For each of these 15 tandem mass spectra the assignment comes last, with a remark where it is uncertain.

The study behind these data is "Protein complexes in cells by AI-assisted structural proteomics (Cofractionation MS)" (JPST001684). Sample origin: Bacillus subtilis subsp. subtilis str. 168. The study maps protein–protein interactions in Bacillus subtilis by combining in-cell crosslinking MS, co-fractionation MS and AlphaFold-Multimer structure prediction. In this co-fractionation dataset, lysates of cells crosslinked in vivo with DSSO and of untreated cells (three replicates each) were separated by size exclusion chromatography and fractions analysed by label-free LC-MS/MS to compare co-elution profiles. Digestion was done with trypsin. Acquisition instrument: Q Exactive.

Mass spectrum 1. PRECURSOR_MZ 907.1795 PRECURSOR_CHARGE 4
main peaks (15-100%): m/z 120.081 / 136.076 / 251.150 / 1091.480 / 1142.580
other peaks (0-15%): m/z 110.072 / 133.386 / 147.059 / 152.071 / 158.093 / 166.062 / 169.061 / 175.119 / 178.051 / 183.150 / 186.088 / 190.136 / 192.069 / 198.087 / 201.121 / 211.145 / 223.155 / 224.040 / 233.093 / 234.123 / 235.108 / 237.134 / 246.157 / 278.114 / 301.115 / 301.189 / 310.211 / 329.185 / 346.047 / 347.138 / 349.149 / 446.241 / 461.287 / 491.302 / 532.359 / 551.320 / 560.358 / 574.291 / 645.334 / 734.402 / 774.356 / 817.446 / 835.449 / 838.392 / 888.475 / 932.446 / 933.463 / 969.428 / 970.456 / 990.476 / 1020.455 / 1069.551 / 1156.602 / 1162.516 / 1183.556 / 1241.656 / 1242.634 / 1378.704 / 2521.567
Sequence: none found

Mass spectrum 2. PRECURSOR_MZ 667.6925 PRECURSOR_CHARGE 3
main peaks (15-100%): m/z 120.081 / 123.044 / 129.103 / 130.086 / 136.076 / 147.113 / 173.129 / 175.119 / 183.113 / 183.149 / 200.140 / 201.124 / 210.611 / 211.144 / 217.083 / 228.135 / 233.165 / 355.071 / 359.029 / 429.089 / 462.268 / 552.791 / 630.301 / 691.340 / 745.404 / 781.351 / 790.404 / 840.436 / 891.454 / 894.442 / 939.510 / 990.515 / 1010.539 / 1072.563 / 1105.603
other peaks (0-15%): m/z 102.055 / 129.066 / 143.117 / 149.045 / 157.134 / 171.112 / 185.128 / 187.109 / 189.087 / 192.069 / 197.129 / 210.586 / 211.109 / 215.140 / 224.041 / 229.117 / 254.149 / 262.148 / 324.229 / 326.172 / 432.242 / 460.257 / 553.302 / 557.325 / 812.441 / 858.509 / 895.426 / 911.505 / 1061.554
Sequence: none found

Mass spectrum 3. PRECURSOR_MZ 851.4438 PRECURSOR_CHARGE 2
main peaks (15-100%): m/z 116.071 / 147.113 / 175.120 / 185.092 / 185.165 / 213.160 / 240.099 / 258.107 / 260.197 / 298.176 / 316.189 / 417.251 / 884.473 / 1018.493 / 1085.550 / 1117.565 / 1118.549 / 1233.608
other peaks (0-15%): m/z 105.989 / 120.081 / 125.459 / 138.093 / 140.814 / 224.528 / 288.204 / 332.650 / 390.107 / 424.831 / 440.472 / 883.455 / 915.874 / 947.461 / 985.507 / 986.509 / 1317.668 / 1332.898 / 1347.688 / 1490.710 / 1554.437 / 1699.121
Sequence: unassigned

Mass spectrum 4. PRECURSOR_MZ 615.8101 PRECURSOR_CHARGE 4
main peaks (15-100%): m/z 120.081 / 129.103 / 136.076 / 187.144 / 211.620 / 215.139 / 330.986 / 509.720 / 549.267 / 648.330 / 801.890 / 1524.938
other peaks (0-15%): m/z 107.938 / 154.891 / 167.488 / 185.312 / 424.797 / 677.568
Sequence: KSSFWFTKLHC[+71.0371]AQYLC[+71.0371]EVK 0.60
Fragment matches:
  549.267 y4
  129.103 y1-H2O
  120.081 imm F
  136.076 imm Y

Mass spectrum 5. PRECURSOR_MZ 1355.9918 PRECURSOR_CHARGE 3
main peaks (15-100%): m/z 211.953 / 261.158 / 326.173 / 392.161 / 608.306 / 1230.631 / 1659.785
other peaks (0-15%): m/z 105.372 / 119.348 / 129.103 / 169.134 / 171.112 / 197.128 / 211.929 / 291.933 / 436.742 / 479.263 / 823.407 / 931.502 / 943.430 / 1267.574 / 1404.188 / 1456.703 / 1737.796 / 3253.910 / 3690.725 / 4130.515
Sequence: GLEPVEPREDYGIAENFLYTLNGEEPSPIEVEAFNK 0.60
Fragment matches:
  261.158 y2
  479.263 y4
  608.306 y5
  1230.631 y11
  1659.785 y15
  171.112 b2
  129.103 y1-H2O
  931.502 y8-H2O
  1267.574 b11-H2O
  169.134 int(PV-CO)
  197.128 int(PV)
  326.173 int(EPV)

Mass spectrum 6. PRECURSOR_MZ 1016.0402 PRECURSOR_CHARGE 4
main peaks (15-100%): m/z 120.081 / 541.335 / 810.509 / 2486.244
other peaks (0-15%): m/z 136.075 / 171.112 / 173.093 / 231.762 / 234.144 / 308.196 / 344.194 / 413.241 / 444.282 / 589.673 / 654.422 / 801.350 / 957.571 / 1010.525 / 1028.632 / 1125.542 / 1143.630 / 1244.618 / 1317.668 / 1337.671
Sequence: AAYPIHMINNIVTPSMAGHPSAIVFLTADAFGVLPPISK 0.90
Fragment matches:
  234.144 y2
  444.282 y4
  541.335 y5
  654.422 y6
  810.509 y8
  957.571 y9
  1028.632 y10
  1143.630 y11
  1125.542 b10
  2486.244 b24
  173.093 int(TA)
  308.196 int(LPP)
  120.081 imm F
  136.075 imm Y

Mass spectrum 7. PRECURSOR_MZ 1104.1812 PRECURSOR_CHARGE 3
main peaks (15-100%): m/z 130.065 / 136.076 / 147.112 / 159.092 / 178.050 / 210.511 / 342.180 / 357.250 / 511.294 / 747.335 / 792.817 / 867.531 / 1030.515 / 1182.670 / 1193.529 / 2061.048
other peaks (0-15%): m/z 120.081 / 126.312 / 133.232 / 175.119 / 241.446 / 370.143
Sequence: unknown

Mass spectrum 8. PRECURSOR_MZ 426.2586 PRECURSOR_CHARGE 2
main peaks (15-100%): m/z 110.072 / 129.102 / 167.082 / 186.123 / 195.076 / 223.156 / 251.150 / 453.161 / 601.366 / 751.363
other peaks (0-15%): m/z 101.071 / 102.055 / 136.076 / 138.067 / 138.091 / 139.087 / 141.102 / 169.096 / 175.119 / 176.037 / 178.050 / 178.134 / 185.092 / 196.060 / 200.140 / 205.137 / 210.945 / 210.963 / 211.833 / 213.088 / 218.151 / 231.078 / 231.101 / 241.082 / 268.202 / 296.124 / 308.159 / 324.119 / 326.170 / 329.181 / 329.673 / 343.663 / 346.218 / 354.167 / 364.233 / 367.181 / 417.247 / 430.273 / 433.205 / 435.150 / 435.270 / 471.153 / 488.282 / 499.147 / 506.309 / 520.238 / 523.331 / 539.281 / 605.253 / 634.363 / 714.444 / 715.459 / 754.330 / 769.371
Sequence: HLLAAQAK 0.90
Fragment matches:
  218.151 y2
  417.247 y4
  488.282 y5
  601.366 y6
  714.444 y7
  251.150 b2
  364.233 b3
  435.270 b4
  506.309 b5
  634.363 b6
  129.102 y1-H2O
  200.140 y2-H2O
  329.181 y3-NH3
  346.218 b3-H2O
  223.156 a2
  101.071 imm Q
  110.072 imm H

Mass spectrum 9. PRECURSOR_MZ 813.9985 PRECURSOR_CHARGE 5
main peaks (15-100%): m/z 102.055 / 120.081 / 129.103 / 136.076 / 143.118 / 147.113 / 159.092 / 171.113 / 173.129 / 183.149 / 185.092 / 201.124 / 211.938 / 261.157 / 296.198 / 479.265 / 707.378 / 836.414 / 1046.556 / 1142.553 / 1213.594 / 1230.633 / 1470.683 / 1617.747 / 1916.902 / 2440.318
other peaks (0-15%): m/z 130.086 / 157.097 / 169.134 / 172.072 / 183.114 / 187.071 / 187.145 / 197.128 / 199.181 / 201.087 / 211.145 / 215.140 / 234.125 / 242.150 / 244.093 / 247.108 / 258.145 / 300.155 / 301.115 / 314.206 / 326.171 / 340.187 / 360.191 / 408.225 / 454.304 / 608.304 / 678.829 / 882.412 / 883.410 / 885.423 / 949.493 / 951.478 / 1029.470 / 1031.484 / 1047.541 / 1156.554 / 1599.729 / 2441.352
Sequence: GLEPVEPREDYGIAENFLYTLNGEEPSPIEVEAFNK 0.90
Fragment matches:
  147.113 y1
  261.157 y2
  408.225 y3
  479.265 y4
  608.304 y5
  707.378 y6
  836.414 y7
  949.493 y8
  1046.556 y9
  1230.633 y11
  171.113 b2
  300.155 b3
  885.423 b16²⁺
  1916.902 b17
  129.103 y1-H2O
  130.086 y1-NH3
  1213.594 y11-NH3
  143.118 a2
  157.097 int(PS-CO)
  169.134 int(PV-CO)
  172.072 int(NG)
  183.149 int(PI-CO)
  185.092 int(PS)
  187.071 int(GE)
  187.145 int(TL-CO)
  197.128 int(PV)
  201.087 int(AE)
  211.145 int(PI)
  215.140 int(TL)
  242.150 int(GIA)
  244.093 int(EN)
  301.115 int(NGE)
  326.171 int(EPV)
  340.187 int(LEP)
  102.055 imm E
  120.081 imm F
  136.076 imm Y

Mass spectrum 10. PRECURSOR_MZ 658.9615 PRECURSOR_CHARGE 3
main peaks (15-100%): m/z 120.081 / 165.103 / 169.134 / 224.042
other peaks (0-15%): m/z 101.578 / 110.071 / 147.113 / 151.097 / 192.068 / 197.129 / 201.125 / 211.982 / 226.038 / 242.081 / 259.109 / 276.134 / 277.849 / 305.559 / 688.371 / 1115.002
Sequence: no reliable match

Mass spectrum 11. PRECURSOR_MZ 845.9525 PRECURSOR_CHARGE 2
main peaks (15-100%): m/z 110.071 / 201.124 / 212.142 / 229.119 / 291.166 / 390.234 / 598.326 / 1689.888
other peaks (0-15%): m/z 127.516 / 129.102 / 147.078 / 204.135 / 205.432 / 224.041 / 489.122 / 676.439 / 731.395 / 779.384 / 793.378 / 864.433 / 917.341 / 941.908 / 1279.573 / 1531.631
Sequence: no peptide assigned

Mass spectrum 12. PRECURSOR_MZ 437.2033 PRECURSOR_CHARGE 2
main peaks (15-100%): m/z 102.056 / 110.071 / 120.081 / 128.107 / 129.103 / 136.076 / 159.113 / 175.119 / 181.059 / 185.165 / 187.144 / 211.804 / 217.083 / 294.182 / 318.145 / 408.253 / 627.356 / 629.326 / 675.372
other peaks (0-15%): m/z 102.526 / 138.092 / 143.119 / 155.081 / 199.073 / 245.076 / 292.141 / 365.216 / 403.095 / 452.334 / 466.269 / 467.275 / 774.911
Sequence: DEYTAFK 0.65
Fragment matches:
  294.182 y2
  365.216 y3
  629.326 y5
  245.076 b2
  129.103 y1-H2O
  217.083 a2
  102.056 imm E
  120.081 imm F
  136.076 imm Y

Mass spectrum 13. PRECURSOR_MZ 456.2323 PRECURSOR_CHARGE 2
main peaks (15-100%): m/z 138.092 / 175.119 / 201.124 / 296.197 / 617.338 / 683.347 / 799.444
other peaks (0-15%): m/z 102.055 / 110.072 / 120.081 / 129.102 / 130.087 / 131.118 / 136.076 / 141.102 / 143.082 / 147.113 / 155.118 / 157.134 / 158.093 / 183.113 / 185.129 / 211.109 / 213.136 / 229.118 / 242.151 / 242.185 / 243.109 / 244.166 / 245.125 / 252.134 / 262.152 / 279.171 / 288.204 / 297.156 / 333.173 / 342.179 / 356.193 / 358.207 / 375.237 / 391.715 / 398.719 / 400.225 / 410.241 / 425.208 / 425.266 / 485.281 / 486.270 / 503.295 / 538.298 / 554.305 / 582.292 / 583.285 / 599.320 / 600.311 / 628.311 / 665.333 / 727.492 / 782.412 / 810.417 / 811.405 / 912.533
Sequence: DLEEHLR 0.90; alternatively DIEEHLR 0.05
Fragment matches for the first candidate:
  175.119 y1
  288.204 y2
  425.266 y3
  554.305 y4
  683.347 y5
  342.179 y5²⁺
  398.719 y6²⁺
  229.118 b2
  158.093 y1-NH3
  665.333 y5-H2O
  333.173 y5-H2O²⁺
  211.109 b2-H2O
  201.124 a2
  102.055 imm E
  110.072 imm H

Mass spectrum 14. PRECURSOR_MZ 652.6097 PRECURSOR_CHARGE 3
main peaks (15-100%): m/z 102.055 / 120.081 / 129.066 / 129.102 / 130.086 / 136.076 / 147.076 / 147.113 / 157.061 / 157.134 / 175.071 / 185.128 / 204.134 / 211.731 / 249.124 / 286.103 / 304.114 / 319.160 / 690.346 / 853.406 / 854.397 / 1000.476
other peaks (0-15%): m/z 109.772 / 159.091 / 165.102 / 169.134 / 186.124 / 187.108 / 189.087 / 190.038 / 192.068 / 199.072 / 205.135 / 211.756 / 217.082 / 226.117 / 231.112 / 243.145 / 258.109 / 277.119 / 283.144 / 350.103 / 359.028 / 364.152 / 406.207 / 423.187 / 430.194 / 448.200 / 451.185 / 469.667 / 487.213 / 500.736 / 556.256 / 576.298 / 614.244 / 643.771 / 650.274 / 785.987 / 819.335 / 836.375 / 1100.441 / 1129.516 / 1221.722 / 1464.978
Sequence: DEMFEMYRSFTAEDGK 0.90
Fragment matches:
  147.113 y1
  204.134 y2
  319.160 y3
  448.200 y4
  854.397 y8
  819.335 b13²⁺
  129.102 y1-H2O
  130.086 y1-NH3
  186.124 y2-H2O
  187.108 y2-NH3
  430.194 y4-H2O
  836.375 y8-H2O
  217.082 a2
  102.055 imm E
  120.081 imm F
  136.076 imm Y

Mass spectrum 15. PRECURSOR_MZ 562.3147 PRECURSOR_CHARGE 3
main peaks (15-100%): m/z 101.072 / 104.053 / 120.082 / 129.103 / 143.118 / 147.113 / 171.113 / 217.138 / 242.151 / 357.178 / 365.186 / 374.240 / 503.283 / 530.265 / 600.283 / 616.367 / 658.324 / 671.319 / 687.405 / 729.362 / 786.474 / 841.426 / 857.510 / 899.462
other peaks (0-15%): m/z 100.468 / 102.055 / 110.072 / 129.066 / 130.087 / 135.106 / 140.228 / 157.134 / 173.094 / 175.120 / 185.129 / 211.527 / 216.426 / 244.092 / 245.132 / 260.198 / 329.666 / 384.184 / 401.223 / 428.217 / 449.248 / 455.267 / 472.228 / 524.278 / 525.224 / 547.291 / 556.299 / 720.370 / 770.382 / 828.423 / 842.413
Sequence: no peptide assigned